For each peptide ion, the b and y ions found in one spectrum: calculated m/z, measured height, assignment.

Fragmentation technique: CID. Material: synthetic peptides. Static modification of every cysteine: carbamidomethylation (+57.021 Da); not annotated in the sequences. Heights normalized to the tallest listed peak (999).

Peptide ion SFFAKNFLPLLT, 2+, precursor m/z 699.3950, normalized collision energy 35
233.150/30 <y2>;
346.234/10 <y3>;
382.176/20 <b3>;
443.286/599 <y4>;
453.213/30 <b4>;
478.255/10 <b8^2>;
526.782/100 <b9^2>;
556.370/90 <y5>;
581.308/40 <b5>;
582.345/80 <y10^2>;
583.324/509 <b10^2>;
639.866/729 <b11^2>;
655.879/70 <y11^2>;
817.482/20 <y7>;
842.420/110 <b7>;
945.577/40 <y8>;
955.504/999 <b8>;
1016.614/20 <y9>;
1052.556/20 <b9>;
1163.682/20 <y10>;
1165.641/140 <b10>

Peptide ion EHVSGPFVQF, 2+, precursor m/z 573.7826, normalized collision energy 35
166.086/40 <y1>;
267.109/20 <b2>;
294.145/260 <y2>;
366.177/60 <b3>;
377.680/50 <b7^2>;
393.213/70 <y3>;
427.214/719 <b8^2>;
453.209/50 <b4>;
491.243/999 <b9^2>;
509.261/10 <y9^2>;
510.231/30 <b5>;
607.283/20 <b6>;
637.334/30 <y5>;
694.356/50 <y6>;
754.352/380 <b7>;
781.388/40 <y7>;
853.420/659 <b8>;
880.456/10 <y8>;
981.479/260 <b9>

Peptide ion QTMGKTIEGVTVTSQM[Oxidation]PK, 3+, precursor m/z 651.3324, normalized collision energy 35
230.114/20 <b2>;
244.166/100 <y2>;
354.173/20 <y6^2>;
361.154/20 <b3>;
391.201/160 <y3>;
403.707/50 <y7^2>;
418.175/10 <b4>;
445.226/30 <b8^2>;
454.231/110 <y8^2>;
473.737/30 <b9^2>;
519.260/240 <y4>;
523.271/260 <b10^2>;
532.276/30 <y10^2>;
546.270/50 <b5>;
573.795/350 <b11^2>;
596.798/50 <y11^2>;
606.292/669 <y5>;
623.329/240 <b12^2>;
673.853/260 <b13^2>;
707.339/999 <y6>;
717.369/80 <b14^2>;
760.402/20 <b7>;
781.398/190 <b15^2>;
796.422/40 <y15^2>;
806.408/300 <y7>;
854.916/300 <b16^2>;
861.942/90 <y16^2>;
889.445/40 <b8>;
903.442/40 <b17^2>;
907.455/320 <y8>;
912.466/20 <y17^2>;
946.466/20 <b9>;
1045.535/70 <b10>;
1063.545/30 <y10>;
1146.582/10 <b11>